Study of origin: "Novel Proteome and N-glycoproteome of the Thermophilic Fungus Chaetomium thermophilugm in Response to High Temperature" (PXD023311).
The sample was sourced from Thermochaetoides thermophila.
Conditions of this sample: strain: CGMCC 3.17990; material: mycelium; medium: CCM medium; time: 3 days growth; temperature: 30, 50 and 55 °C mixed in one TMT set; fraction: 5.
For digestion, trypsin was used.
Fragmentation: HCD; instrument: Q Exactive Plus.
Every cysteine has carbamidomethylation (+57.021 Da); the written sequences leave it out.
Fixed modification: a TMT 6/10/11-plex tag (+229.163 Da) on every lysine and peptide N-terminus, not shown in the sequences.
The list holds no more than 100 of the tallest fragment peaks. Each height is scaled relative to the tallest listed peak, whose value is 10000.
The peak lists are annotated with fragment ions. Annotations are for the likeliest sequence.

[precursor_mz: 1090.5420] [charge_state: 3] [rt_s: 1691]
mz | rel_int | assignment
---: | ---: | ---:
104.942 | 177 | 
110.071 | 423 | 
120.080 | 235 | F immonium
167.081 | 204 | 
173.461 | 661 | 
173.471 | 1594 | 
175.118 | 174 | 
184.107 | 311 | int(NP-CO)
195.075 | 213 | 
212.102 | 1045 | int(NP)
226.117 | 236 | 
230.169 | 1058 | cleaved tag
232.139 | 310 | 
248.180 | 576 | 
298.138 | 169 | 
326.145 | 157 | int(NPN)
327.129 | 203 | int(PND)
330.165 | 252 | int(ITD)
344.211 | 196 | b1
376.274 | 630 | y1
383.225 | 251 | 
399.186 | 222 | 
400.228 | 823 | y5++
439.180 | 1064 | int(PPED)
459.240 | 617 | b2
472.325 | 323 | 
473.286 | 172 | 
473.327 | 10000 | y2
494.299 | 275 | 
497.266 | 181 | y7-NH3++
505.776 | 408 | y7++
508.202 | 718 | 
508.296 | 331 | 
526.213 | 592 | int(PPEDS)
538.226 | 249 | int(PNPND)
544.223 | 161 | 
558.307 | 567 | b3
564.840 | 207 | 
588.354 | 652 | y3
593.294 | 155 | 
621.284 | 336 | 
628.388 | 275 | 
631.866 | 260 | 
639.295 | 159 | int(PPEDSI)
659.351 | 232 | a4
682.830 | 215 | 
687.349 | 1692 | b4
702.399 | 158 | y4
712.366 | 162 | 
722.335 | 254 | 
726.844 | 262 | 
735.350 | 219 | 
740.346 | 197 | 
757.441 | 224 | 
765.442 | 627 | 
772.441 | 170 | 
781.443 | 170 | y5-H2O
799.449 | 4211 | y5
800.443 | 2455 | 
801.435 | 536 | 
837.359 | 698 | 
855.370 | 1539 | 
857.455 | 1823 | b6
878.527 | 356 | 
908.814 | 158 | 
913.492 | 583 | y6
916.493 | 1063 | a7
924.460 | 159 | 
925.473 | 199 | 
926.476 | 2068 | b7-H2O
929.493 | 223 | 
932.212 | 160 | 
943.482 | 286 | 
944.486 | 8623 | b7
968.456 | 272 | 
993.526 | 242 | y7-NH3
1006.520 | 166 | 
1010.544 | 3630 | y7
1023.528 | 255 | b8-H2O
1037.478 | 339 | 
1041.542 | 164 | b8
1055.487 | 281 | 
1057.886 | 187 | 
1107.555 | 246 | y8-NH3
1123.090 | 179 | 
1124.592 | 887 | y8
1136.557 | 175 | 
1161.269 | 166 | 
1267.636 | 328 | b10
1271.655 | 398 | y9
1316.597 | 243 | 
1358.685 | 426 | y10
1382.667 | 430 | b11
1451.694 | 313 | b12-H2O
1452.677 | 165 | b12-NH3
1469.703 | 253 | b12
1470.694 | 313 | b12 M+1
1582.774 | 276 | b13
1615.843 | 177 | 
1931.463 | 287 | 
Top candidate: NDVELGSPPEDSITDLSFNPNPNDPK (0.99)
Formula: C136[13C]8H223N33[15N]2O51
Precursor mass error: -3.0 ppm
Backbone bonds with an ion: 21 of 25
From protein: mRNA export factor GLE2 (GLE2, G0SEA3)
Stretches of unproven order: L5-G6, P9-E10, T14-L16